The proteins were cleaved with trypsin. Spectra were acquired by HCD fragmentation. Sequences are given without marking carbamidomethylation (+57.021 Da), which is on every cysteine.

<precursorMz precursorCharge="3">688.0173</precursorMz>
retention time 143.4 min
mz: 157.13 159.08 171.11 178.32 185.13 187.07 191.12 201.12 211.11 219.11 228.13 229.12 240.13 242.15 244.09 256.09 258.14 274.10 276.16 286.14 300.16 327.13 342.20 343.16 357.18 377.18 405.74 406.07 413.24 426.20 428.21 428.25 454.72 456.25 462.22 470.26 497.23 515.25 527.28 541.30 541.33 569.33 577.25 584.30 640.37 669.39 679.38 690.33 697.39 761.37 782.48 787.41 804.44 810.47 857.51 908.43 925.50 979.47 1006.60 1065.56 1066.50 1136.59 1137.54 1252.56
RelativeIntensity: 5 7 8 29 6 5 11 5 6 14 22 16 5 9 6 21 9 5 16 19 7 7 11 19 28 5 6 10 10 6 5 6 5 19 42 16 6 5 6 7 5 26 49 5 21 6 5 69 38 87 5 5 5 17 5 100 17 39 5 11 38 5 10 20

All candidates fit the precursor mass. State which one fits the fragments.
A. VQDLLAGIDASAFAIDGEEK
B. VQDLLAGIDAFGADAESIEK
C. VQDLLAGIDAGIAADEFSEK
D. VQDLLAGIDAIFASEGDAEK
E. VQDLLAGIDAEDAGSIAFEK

Answer: A
Tally of matched b and y ions: 19 for A, 12 for B, 12 for C, 13 for D and 12 for E.

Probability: 0.99
Fragment matches: int LA-CO = 157.13 | int AS = 159.08 | int GI = 171.11 | int LA = 185.13 | int DA = 187.07 | int AF-CO = 191.12 | int DL-CO = 201.12 | b(2)-NH3 = 211.11 | int AF = 219.11 | b(2) = 228.13 | int DL = 229.12 | int LAG = 242.15 | int QD = 244.09 | int DAS-H2O = 256.09 | y(2)-H2O = 258.14 | int DAS = 274.10 | y(2) = 276.16 | int GID = 286.14 | int IDA = 300.16 | int DLL = 342.20 | b(3) = 343.16 | int QDL = 357.18 | int ASAF = 377.18 | int DLLA = 413.24 | a(4) = 428.25 | y(8)(2+) = 454.72 | b(4) = 456.25 | y(4) = 462.22 | int QDLL = 470.26 | a(5) = 541.33 | b(5) = 569.33 | y(5) = 577.25 | b(6) = 640.37 | a(7) = 669.39 | b(7)-H2O = 679.38 | y(6) = 690.33 | b(7) = 697.39 | y(7) = 761.37 | a(8) = 782.48 | b(8) = 810.47 | y(8) = 908.43 | b(9) = 925.50 | y(9) = 979.47 | b(11)-H2O = 1065.56 | y(10) = 1066.50 | b(12)-H2O = 1136.59 | y(11) = 1137.54 | y(12) = 1252.56